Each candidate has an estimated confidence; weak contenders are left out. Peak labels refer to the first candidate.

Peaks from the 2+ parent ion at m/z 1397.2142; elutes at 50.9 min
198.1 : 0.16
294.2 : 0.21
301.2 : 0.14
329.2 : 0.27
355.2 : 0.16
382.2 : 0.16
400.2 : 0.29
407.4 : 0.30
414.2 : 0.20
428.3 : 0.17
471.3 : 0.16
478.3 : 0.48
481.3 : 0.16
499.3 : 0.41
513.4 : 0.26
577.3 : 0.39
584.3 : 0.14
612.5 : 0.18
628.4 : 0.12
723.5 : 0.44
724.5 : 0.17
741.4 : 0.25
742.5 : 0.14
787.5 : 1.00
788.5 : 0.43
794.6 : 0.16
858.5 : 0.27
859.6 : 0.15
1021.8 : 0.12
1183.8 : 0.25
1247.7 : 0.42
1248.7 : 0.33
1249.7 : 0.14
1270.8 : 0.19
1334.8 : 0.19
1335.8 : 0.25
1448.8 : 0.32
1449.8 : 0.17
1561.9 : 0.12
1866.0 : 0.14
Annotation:
y2: 294.2
y3: 407.4
y4: 478.3
y5: 577.3
y7: 787.5
y8: 858.5
y9: 1021.8
y11: 1247.7
y12: 1334.8
y13: 1448.8
y14: 1561.9
y22++: 1183.8
b4: 329.2
b5: 428.3
b6: 499.3
b7: 612.5
b8: 741.4
b3-H2O: 198.1
b6-H2O: 481.3
b8-H2O: 723.5
a4: 301.2
a5: 400.2
a6: 471.3
a7: 584.3
b8-H2O M+1: 724.5
b8 M+1: 742.5
y7 M+1: 788.5
y8 M+1: 859.6
y11 M+1: 1248.7
y13 M+1: 1449.8
Suggested sequence: GSALVALESTSTDINSPEYAPIVALM[Oxidation]K 99%
Formula: C122H201N29O43S
Monoisotopic mass: 2792.4154 Da
Mass error: -0.5 ppm
Matched intensity: 82%
Bonds covered: 16 of 26
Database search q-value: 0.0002
From protein: Elongation factor Tu (tuf, B8I5N8)
Protein's organism: Ruminiclostridium cellulolyticum
Precursor neutral mass: 2792.414 Da
Residues whose order the peaks leave open: G1-L4, S9-D13, P17-E18, P21-I22, M26-K27

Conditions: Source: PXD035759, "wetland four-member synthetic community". Conditions of this sample: organism: Ruminiclostridium cellulolyticum + Desulfovibrio vulgaris + Methanospirillum hungatei + Methanosaeta concilii; strain: H10 + Hildenborough + JF-1 + GP6; material: cells (quad-culture cell pellet); medium: modified VM medium with 10 g/L cellulose. Proteins were subjected to digestion with trypsin. Mass spectrometer: LTQ Orbitrap Elite. Fragmentation method: HCD. Fragment masses are of low resolution, good to about 0.5 m/z.